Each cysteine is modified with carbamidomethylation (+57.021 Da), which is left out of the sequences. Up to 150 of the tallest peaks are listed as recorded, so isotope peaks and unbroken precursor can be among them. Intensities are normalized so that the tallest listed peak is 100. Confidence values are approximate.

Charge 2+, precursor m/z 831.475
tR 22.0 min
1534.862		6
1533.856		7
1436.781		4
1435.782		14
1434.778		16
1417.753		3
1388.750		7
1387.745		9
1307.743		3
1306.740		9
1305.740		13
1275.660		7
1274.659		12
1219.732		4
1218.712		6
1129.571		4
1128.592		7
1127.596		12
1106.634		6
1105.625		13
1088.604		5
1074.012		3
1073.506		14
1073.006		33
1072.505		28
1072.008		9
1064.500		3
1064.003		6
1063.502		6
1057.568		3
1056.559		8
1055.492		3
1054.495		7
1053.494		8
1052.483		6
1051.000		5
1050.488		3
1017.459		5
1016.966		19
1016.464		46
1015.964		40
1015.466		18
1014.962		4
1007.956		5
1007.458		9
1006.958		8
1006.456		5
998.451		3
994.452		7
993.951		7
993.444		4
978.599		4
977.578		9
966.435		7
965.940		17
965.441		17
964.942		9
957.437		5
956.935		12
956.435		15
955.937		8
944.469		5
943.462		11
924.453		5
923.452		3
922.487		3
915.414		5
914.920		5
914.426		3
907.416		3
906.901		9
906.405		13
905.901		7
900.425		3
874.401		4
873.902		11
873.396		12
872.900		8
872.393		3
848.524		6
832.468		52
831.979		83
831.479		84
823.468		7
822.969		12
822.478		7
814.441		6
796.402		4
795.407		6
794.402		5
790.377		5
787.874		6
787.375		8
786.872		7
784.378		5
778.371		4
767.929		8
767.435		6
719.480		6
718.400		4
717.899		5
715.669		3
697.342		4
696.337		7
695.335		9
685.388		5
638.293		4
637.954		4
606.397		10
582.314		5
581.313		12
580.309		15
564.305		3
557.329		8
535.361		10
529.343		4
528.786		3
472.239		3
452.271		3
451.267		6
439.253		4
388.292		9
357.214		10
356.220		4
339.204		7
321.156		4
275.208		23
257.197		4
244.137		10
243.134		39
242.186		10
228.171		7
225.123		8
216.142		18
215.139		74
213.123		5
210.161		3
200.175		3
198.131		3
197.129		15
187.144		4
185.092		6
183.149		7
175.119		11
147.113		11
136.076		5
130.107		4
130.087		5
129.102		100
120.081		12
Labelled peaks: 147.113 (y(1)), 275.208 (y(2)), 388.292 (y(3)), 535.361 (y(4)), 606.397 (y(5)), 719.480 (y(6)), 848.524 (y(7)), 977.578 (y(8)), 1105.625 (y(9)), 1218.712 (y(10)), 1305.740 (y(11)), 1434.778 (y(12)), 717.899 (y(12)^2), 1533.856 (y(13)), 767.435 (y(13)^2), 228.171 (b(2)), 357.214 (b(3)), 557.329 (b(5)), 685.388 (b(6)), 472.239 (b(8)^2), 1056.559 (b(9)), 528.786 (b(9)^2), 1127.596 (b(10)), 564.305 (b(10)^2), 1274.659 (b(11)), 1387.745 (b(12)), 129.102 (y(1)-18), 130.087 (y(1)-17), 257.197 (y(2)-18), 1088.604 (y(9)-17), 1417.753 (y(12)-17), 210.161 (b(2)-18), 339.204 (b(3)-18), 200.175 (a(2)), 822.478 (parent-18^2), 822.969 (parent-17^2), 831.479 (parent^2), 120.081 (F immonium), 130.107 (y(1)-18+i), 718.400 (y(12)^2+i), 823.468 (parent-17^2+i), 831.979 (parent^2+i), 1057.568 (b(9)+i), 1106.634 (y(9)+i), 1128.592 (b(10)+i), 1275.660 (b(11)+i), 1306.740 (y(11)+i), 1307.743 (y(11)+2i), 1388.750 (b(12)+i), 1435.782 (y(12)+i), 1436.781 (y(12)+2i), 1534.862 (y(13)+i)
Peptide call: KVESLQEEIAFLKK - 99%
Mods: none | Molecular formula: C76H128N18O23 | Matched intensity: 40% | Bond coverage: 13 of 13 | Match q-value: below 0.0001 | From protein: Vimentin (VIM, P08670) | Position in protein: 223-236 | Protein's organism: Homo sapiens | Precursor neutral mass: 1660.935 Da

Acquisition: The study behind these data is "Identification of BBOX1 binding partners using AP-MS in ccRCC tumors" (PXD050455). The sample analysed here came from Homo sapiens. The sample: material: cell-derived xenograft tumor; extract: HA-agarose immunoprecipitate, tryptic digest. Proteolysis was carried out with trypsin. Acquisition details: instrument Q Exactive HF, fragmentation HCD.